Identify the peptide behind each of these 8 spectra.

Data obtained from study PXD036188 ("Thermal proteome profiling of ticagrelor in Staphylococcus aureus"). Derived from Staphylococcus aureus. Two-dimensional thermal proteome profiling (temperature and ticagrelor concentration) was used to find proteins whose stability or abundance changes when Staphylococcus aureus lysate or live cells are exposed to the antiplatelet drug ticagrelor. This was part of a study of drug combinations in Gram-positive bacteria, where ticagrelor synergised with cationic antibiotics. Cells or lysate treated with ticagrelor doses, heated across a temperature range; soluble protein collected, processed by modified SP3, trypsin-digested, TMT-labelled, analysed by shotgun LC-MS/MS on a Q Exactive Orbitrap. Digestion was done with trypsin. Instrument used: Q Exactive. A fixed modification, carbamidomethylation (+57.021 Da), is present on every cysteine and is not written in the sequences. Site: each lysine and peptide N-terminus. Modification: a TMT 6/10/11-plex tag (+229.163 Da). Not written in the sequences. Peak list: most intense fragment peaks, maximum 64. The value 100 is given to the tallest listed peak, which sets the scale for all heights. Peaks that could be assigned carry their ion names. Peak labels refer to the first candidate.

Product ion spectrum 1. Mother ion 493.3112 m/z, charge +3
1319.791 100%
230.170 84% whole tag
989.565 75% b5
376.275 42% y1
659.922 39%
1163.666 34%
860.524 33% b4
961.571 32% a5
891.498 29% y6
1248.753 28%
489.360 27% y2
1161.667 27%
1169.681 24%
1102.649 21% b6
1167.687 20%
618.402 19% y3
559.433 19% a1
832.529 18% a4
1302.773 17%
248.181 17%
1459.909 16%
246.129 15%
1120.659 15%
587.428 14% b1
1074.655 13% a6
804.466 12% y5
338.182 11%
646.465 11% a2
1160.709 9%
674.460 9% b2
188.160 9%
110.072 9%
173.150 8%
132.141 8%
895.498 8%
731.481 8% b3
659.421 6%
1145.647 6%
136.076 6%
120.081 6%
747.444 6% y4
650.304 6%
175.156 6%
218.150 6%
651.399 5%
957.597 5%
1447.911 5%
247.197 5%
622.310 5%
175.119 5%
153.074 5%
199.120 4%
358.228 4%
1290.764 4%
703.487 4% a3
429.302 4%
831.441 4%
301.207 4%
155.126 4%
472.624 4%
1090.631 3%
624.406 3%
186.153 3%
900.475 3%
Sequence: KSGEEIK
P(correct): 99%

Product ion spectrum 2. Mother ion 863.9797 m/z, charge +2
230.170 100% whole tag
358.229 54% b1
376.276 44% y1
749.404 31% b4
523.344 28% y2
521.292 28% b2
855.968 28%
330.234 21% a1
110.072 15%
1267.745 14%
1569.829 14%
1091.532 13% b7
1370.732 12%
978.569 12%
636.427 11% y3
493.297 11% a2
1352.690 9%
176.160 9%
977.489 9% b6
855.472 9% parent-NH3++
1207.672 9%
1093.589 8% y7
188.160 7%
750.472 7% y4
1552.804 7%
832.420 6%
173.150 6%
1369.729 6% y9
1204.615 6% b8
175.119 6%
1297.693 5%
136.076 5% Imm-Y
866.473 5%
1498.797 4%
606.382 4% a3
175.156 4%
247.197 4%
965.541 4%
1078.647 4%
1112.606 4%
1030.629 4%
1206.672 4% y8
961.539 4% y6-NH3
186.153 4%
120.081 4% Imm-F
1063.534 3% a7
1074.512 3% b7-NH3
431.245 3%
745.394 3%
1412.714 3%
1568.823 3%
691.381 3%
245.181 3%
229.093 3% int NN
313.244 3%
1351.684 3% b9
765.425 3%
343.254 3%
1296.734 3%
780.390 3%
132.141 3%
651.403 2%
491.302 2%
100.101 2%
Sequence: QYLDNNNLFK
P(correct): 99%

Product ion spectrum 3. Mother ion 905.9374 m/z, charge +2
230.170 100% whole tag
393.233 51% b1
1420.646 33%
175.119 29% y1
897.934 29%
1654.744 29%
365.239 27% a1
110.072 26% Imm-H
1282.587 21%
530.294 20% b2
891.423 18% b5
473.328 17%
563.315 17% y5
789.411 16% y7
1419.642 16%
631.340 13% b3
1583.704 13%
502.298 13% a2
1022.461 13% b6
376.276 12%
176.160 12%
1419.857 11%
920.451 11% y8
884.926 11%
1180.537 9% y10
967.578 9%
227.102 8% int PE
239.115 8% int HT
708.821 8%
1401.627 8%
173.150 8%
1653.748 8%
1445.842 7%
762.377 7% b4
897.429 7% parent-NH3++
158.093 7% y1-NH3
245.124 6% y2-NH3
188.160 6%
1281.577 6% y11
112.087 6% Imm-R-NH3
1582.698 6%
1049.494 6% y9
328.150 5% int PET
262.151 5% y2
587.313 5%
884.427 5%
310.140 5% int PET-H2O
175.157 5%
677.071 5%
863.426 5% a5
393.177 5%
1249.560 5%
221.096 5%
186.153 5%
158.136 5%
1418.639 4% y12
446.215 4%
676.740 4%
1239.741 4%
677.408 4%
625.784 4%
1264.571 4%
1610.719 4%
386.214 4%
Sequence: YHTMEMPETTVSR
P(correct): 99%

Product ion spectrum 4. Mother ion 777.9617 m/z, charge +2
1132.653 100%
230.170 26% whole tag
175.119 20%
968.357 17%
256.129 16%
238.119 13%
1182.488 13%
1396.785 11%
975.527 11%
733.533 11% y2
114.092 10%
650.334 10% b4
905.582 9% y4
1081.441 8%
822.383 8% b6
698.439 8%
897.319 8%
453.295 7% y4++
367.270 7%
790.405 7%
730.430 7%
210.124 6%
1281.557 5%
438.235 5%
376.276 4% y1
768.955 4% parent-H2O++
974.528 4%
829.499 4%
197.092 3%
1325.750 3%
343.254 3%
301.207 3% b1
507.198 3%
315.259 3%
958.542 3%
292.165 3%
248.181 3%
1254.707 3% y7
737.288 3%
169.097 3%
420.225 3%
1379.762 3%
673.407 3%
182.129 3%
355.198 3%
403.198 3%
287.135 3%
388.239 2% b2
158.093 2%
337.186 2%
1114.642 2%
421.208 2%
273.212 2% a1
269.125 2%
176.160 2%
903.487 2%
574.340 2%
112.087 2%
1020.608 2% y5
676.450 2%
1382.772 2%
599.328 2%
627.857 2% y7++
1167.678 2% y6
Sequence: ASFDGDKK
P(correct): 99%

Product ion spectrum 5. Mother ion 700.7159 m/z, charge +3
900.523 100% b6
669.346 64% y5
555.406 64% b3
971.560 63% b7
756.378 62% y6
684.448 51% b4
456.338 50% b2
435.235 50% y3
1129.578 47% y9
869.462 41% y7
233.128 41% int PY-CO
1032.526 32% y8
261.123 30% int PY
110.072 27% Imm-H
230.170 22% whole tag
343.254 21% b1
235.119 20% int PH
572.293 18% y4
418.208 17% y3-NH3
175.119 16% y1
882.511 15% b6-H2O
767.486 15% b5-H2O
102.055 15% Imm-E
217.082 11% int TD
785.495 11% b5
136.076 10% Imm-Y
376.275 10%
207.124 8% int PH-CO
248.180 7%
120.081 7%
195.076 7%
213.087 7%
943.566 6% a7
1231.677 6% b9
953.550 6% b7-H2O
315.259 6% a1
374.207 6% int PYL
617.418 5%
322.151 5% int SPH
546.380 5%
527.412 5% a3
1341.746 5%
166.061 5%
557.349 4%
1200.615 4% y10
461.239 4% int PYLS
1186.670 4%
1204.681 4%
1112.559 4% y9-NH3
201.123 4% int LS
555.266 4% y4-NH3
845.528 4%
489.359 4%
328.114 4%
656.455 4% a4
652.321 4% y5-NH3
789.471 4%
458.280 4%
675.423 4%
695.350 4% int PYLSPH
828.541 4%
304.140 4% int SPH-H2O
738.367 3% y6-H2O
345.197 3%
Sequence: LLVETDAPYLSPHPYR
P(correct): 99%

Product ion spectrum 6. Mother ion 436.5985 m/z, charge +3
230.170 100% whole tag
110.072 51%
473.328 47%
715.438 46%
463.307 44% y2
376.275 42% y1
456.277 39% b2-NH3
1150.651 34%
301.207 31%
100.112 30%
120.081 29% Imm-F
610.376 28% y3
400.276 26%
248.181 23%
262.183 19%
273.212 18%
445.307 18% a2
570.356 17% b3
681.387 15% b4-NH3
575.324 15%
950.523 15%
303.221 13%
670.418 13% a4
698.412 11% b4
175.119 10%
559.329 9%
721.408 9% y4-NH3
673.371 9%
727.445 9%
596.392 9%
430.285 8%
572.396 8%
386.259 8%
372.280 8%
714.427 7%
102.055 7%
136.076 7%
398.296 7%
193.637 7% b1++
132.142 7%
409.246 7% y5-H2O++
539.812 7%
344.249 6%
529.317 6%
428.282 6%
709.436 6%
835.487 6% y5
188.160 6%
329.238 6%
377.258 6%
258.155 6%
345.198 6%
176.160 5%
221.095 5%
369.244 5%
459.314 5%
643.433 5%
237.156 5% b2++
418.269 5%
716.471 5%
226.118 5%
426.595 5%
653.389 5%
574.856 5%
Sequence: RSPQFSK
P(correct): 99%

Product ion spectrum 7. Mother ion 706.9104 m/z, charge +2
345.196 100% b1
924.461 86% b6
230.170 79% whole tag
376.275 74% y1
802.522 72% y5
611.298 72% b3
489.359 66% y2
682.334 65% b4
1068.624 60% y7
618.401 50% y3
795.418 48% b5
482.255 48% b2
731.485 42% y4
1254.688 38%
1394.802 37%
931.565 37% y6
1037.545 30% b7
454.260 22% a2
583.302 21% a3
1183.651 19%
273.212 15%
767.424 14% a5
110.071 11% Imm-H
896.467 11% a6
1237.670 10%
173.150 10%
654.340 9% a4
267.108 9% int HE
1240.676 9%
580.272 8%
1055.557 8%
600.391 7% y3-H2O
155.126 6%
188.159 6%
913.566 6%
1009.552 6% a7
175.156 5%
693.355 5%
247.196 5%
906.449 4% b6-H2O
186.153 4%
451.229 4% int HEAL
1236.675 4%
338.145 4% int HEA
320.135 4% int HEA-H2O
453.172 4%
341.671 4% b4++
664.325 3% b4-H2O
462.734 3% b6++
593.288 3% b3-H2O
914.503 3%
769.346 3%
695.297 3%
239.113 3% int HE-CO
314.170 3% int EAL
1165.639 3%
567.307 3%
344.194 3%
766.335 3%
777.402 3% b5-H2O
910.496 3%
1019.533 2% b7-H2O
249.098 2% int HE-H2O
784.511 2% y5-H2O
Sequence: DHEALEIK
P(correct): 99%

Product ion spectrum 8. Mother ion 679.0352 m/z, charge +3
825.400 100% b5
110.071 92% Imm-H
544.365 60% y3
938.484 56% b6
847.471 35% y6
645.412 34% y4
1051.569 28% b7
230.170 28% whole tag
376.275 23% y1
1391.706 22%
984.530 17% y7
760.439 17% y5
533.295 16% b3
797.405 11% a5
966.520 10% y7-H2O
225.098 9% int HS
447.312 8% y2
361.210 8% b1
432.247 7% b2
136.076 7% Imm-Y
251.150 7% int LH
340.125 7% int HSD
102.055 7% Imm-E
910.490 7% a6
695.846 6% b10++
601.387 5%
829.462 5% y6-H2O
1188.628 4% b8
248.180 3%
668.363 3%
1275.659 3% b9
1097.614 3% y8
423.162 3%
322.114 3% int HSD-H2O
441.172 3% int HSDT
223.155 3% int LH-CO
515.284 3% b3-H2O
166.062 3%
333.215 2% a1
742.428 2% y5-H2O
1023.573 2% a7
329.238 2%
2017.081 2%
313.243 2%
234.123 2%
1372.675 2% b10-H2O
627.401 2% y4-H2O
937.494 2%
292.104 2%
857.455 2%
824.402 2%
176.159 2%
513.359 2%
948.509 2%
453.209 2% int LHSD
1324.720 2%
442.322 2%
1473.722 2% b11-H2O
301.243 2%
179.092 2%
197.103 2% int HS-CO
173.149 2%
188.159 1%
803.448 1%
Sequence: MATYEILHSDTPAK
P(correct): 99%